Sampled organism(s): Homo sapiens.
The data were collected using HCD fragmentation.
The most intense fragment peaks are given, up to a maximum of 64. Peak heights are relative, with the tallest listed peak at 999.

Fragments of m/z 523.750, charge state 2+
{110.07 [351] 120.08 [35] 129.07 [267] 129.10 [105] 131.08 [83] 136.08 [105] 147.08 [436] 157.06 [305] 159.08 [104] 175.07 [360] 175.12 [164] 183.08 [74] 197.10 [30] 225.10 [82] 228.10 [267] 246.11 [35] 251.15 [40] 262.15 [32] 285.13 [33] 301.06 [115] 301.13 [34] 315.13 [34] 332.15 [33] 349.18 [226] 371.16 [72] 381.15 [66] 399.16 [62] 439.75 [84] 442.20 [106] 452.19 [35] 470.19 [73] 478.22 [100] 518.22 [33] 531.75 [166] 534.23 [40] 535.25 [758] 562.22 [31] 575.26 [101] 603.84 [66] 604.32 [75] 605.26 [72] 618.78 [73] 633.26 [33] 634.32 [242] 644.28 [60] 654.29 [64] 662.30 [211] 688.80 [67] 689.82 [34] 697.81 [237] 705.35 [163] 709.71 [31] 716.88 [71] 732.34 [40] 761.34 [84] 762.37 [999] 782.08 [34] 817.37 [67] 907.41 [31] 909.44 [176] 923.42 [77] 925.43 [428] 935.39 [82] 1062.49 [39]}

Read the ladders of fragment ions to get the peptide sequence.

Given a precursor m/z of 523.750 and a charge of 2+, the neutral mass equals 1045.485 Da.

We read the y series from the C-terminus, starting from water plus a proton (19.018):
y1 175.12: +156.10 = R
y2 262.15: +87.03 = S
y3 349.18: +87.03 = S
y4 478.22: +129.04 = E
y5 535.25: +57.03 = G
y6 634.32: +99.07 = V
y7 705.35: +71.03 = A
y8 762.37: +57.02 = G
y9 909.44: +147.07 = F
From: last y ion; to: whole peptide (MH+); difference: 137.05 = H

So the match is HFGAVGESSR, and its mass works out to 1045.494 Da.

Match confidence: 90%
Peak annotations: 762.37 y8 | 535.25 y5 | 110.07 H immonium | 634.32 y6 | 349.18 y3 | 909.44 y9 | 175.12 y1 | 705.35 y7 | 478.22 y4 | 120.08 F immonium | 332.15 y3-NH3 | 285.13 b2 | 518.22 y5-NH3 | 262.15 y2